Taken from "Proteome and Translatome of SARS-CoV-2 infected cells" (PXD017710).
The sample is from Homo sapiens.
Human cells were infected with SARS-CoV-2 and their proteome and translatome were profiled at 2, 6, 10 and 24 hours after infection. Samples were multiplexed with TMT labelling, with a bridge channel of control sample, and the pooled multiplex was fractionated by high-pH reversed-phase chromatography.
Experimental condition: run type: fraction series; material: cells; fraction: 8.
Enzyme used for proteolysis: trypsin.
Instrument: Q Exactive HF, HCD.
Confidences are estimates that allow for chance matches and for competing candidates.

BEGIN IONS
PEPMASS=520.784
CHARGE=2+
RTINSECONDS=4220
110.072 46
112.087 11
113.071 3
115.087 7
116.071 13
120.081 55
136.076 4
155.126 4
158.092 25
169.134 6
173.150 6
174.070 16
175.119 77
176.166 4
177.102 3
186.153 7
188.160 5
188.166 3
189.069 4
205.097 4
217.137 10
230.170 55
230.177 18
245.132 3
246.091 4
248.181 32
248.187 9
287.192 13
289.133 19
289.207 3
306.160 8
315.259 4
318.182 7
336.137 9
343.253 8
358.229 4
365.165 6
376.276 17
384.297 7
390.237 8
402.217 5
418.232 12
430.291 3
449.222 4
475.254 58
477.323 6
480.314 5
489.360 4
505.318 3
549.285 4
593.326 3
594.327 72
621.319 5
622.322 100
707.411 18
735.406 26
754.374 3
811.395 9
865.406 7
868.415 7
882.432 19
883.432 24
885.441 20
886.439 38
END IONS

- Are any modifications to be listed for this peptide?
  The answer is yes: a TMT 6/10/11-plex tag on the N-terminus.

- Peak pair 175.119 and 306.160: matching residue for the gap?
  Peak-to-peak difference 131.041; matches methionine (M), residue mass 131.040.

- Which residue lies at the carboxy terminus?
  Arginine (R).

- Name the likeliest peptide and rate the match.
  [TMT6plex]-GMGFLMR
Est. probability: 0.99

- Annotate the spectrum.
  622.32 is b4, 175.12 is y1, 594.33 is a4, 475.25 is b3, 230.17 is intact tag, 120.08 is imm F, 735.41 is b5, 158.09 is y1-NH3, 289.13 is y2-NH3, 707.41 is a5, 287.19 is b1, 418.23 is b2, 112.09 is imm R-NH3, 217.14 is LM-CO internal, 336.14 is MGF internal, 306.16 is y2, 390.24 is a2, 318.18 is GFL internal, 402.22 is y3-NH3, 205.10 is GF internal, 189.07 is MG internal, 549.29 is y4-NH3, 449.22 is MGFL internal, 245.13 is LM internal, 177.10 is GF-CO internal, 754.37 is y6

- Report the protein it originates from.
  Stalled ribosome sensor GCN1 (GCN1, Q92616), residues 2531 to 2537.

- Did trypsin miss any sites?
  None present.

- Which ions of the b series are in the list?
  b1, b2, b3, b4 and b5.